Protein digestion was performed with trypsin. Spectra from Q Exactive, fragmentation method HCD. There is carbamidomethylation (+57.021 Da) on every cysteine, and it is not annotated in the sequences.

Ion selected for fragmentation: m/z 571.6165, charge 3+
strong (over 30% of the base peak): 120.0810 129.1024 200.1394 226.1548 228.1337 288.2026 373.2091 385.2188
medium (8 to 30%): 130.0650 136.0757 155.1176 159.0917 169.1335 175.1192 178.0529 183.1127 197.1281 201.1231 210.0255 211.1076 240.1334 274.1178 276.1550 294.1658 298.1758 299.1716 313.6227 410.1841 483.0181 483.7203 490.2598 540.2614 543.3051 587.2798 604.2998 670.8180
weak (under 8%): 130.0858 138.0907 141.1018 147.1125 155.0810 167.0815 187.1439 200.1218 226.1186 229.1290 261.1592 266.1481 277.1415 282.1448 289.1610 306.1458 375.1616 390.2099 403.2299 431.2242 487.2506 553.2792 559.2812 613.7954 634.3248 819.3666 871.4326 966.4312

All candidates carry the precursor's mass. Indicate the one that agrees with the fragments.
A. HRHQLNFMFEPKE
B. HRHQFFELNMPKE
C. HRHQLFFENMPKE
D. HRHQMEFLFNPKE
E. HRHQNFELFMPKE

Answer: D, HRHQMEFLFNPKE. Totals of matched b and y ions: 6 for A, 6 for B, 6 for C, 14 for D and 6 for E.

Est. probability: 99%
Matched peaks: immonium F (120.0810) | y3 (373.2091) | b8++ (540.2614) | b7++ (483.7203) | b10++ (670.8180) | y2 (276.1550) | b6++ (410.1841) | b2 (294.1658) | b3 (431.2242) | b7 (966.4312) | b4 (559.2812) | b6 (819.3666) | y4 (487.2506) | y5 (634.3248) | b9++ (613.7954) | a3 (403.2299) | b2-NH3 (277.1415)